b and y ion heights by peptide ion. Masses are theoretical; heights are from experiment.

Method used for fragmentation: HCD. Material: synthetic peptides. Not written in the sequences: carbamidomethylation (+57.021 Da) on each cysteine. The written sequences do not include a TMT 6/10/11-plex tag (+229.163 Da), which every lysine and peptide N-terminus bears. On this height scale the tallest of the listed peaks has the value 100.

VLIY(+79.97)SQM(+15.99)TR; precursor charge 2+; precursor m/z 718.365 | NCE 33
175.12: 35% [y1]
276.17: 21% [y2]
329.24: 100% [b1]
423.20: 3% [y3]
442.32: 48% [b2]
555.41: 31% [b3]
798.44: 14% [b4]
881.32: 7% [y6]
885.47: 7% [b5]
994.41: 7% [y7]
1013.53: 14% [b6]
1107.49: 18% [y8]
1160.56: 2% [b7]
1261.61: 5% [b8]

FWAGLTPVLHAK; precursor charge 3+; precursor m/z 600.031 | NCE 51
292.69: 15% [y3^2+]
376.28: 52% [y1]
377.24: 67% [b1]
447.31: 80% [y2]
563.32: 48% [b2]
584.37: 19% [y3]
634.36: 46% [b3]
691.38: 100% [b4]
697.46: 5% [y4]
804.46: 24% [b5]
893.58: 1% [y6]
905.51: 9% [b6]

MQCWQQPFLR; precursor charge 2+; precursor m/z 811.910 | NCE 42
175.12: 100% [y1]
288.20: 15% [y2]
361.21: 72% [b1]
435.27: 5% [y3]
489.27: 64% [b2]
532.32: 60% [y4]
649.30: 96% [b3]
660.38: 14% [y5]
788.44: 11% [y6]
835.38: 37% [b4]
963.44: 36% [b5]
974.52: 15% [y7]
1091.50: 17% [b6]
1134.55: 12% [y8]
1262.61: 13% [y9]

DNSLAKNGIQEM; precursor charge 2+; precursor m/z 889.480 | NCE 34
150.06: 16% [y1]
345.20: 88% [b1]
459.24: 28% [b2]
544.33: 36% [b6^2+]
546.27: 50% [b3]
601.35: 54% [b7^2+]
629.86: 100% [b8^2+]
659.36: 60% [b4]
660.36: 10% [y10^2+]
686.40: 55% [b9^2+]
730.39: 45% [b5]
750.43: 69% [b10^2+]
814.95: 43% [b11^2+]
1048.57: 20% [y7]
1087.65: 10% [b6]
1119.60: 18% [y8]

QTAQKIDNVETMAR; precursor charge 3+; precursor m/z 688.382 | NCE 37
175.12: 100% [y1]
246.16: 5% [y2]
358.23: 23% [b1]
377.20: 4% [y3]
459.28: 9% [b2]
478.24: 19% [y4]
508.32: 22% [b5^2+]
530.31: 9% [b3]
564.86: 12% [b6^2+]
607.29: 11% [y5]
622.37: 76% [b7^2+]
658.37: 27% [b4]
679.40: 42% [b8^2+]
703.39: 10% [y10^2+]
706.36: 7% [y6]
728.93: 16% [b9^2+]
767.42: 5% [y11^2+]
793.45: 22% [b10^2+]
802.93: 8% [y12^2+]
820.40: 44% [y7]
843.97: 19% [b11^2+]
853.46: 17% [y13^2+]
909.50: 6% [b12^2+]
935.43: 14% [y8]
945.01: 21% [b13^2+]
1048.51: 6% [y9]

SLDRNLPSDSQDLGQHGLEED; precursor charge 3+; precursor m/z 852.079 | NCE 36
134.04: 4% [y1]
263.09: 2% [y2]
317.20: 3% [b1]
351.21: 7% [b4^2+]
392.13: 1% [y3]
408.23: 11% [b5^2+]
430.29: 4% [b2]
464.77: 10% [b6^2+]
513.30: 2% [b7^2+]
545.31: 16% [b3]
556.82: 3% [b8^2+]
614.33: 61% [b9^2+]
657.85: 7% [b10^2+]
699.29: 10% [y6]
701.41: 2% [b4]
721.88: 12% [b11^2+]
779.39: 100% [b12^2+]
815.46: 2% [b5]
835.93: 17% [b13^2+]
864.44: 31% [b14^2+]
884.37: 1% [y8]
928.47: 36% [b15^2+]
997.46: 2% [y9]
1227.65: 4% [b9]
1314.69: 1% [b10]
1557.77: 2% [b12]

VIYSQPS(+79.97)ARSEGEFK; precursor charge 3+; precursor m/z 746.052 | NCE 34
329.24: 100% [b1]
376.28: 38% [y1]
442.32: 51% [b2]
523.34: 27% [y2]
541.30: 10% [y7^2+]
576.81: 61% [y8^2+]
605.39: 29% [b3]
692.42: 28% [b4]
709.41: 46% [y4]
820.48: 41% [b5]
838.45: 7% [y5]
925.48: 14% [y6]

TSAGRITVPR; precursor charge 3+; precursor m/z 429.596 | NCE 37
175.12: 42% [y1]
272.17: 41% [y2]
331.22: 12% [b1]
351.71: 31% [b5^2+]
371.24: 19% [y3]
399.75: 3% [y7^2+]
408.25: 3% [b6^2+]
418.25: 32% [b2]
435.27: 5% [y8^2+]
458.77: 40% [b7^2+]
472.29: 100% [y4]
478.79: 15% [y9^2+]
489.29: 31% [b3]
508.31: 21% [b8^2+]
546.31: 28% [b4]
585.37: 48% [y5]
815.49: 2% [b6]
916.54: 3% [b7]
956.56: 2% [y9]

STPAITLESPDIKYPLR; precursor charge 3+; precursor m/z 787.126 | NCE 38
175.12: 50% [y1]
288.20: 2% [y2]
317.20: 44% [b1]
385.26: 23% [y3]
418.25: 66% [b2]
453.29: 7% [y5^2+]
509.83: 92% [y6^2+]
548.32: 18% [y4]
567.35: 5% [y7^2+]
586.34: 100% [b4]
615.87: 35% [y8^2+]
659.39: 53% [y9^2+]
699.42: 67% [b5]
723.91: 10% [y10^2+]
780.45: 14% [y11^2+]
800.47: 53% [b6]
830.98: 16% [y12^2+]
887.52: 9% [y13^2+]
905.58: 13% [y5]
906.53: 17% [b13^2+]
913.56: 16% [b7]
923.04: 5% [y14^2+]
971.56: 33% [y15^2+]
988.06: 5% [b14^2+]
1018.66: 29% [y6]
1022.09: 7% [y16^2+]
1036.59: 2% [b15^2+]
1042.60: 23% [b8]
1093.13: 13% [b16^2+]
1129.63: 12% [b9]
1133.69: 9% [y7]
1230.74: 47% [y8]
1317.77: 31% [y9]
1341.71: 10% [b11]
1446.82: 25% [y10]
1454.79: 2% [b12]
1559.90: 13% [y11]
1660.95: 16% [y12]
1774.03: 3% [y13]

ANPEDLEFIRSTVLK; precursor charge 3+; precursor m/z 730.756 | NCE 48
301.21: 89% [b1]
376.28: 67% [y1]
415.25: 100% [b2]
466.81: 1% [y6^2+]
489.36: 34% [y2]
512.30: 7% [b3]
588.43: 10% [y3]
596.88: 3% [y8^2+]
641.35: 12% [b4]
689.48: 6% [y4]
717.95: 6% [y10^2+]
756.37: 75% [b5]
775.46: 2% [y11^2+]
776.51: 12% [y5]
869.46: 11% [b6]
932.61: 2% [y6]
998.50: 16% [b7]
1145.57: 3% [b8]

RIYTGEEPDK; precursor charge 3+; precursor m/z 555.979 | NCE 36
193.64: 4% [b1^2+]
246.15: 2% [y2^2+]
250.18: 2% [b2^2+]
294.68: 49% [y3^2+]
331.71: 3% [b3^2+]
376.28: 60% [y1]
382.24: 3% [b4^2+]
386.27: 5% [b1]
410.75: 7% [b5^2+]
475.27: 49% [b6^2+]
491.30: 37% [y2]
499.36: 1% [b2]
502.76: 1% [y7^2+]
539.79: 69% [b7^2+]
588.36: 100% [y3]
645.83: 23% [b9^2+]
717.40: 12% [y4]
820.49: 3% [b5]
846.44: 2% [y5]
903.46: 6% [y6]
949.53: 18% [b6]
1004.51: 3% [y7]
1078.57: 20% [b7]
1167.57: 2% [y8]
1280.66: 1% [y9]
1290.65: 4% [b9]

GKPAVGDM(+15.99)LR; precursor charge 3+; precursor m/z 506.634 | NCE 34
175.12: 22% [y1]
287.19: 2% [b1]
288.20: 5% [y2]
322.73: 23% [b2^2+]
406.77: 12% [b4^2+]
435.24: 14% [y3]
456.31: 11% [b5^2+]
484.82: 6% [b6^2+]
542.33: 100% [b7^2+]
607.29: 2% [y5]
615.85: 16% [b8^2+]
616.36: 9% [y9^2+]
644.45: 2% [b2]
672.39: 6% [b9^2+]
874.45: 4% [y8]

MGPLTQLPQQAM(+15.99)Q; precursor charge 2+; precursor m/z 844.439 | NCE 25
147.08: 7% [y1]
294.11: 29% [y2]
361.21: 3% [b1]
365.15: 12% [y3]
418.23: 2% [b2]
493.21: 6% [y4]
628.37: 6% [b4]
718.32: 63% [y6]
729.42: 7% [b5]
831.40: 7% [y7]
857.48: 24% [b6]
970.56: 100% [b7]
1060.51: 1% [y9]
1195.67: 13% [b9]
1323.73: 13% [b10]
1394.77: 14% [b11]
1541.80: 1% [b12]